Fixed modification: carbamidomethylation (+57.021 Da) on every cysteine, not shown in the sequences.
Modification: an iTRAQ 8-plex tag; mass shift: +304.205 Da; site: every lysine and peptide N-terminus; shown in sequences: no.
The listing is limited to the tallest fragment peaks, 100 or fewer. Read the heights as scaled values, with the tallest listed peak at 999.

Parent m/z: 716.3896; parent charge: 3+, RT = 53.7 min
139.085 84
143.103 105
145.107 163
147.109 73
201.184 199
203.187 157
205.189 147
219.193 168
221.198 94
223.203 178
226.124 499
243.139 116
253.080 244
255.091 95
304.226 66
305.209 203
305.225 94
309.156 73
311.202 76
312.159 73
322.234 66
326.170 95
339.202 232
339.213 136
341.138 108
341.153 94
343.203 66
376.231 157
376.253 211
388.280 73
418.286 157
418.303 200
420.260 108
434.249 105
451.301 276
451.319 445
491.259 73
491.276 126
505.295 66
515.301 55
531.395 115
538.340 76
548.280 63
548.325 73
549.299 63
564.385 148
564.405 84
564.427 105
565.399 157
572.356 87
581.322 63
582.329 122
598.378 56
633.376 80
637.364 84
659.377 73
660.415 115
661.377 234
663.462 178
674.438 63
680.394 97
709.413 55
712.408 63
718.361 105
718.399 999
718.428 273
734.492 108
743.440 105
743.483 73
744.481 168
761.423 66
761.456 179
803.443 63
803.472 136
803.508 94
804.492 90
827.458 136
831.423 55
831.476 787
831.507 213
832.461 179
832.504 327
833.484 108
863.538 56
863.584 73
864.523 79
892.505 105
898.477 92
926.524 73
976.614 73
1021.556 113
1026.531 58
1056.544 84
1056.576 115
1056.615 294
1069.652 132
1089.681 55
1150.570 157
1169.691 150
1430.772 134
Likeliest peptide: IIETMEEVADNFK, probability 0.90
Mods: only the fixed ones
Calculated mass: 2146.1441 Da
Observed mass: 2146.147 Da
Residues whose order the peaks leave open: I2-E3, D10-N11
Assigned peaks:
  451.319 y1
  305.209 whole tag
  418.303 b1
  761.456 b4
  1150.570 b7
  827.458 y4
  660.415 b3
  1021.556 b6
  743.440 b4-H2O
  892.505 b5
  898.477 y5
  598.378 y2

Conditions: This sample is of Felis catus origin. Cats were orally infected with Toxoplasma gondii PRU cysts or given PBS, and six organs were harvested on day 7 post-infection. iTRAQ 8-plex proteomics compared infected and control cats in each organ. Sample conditions: time: 7 days post-infection. Protease: trypsin. Which instrument? TripleTOF 5600.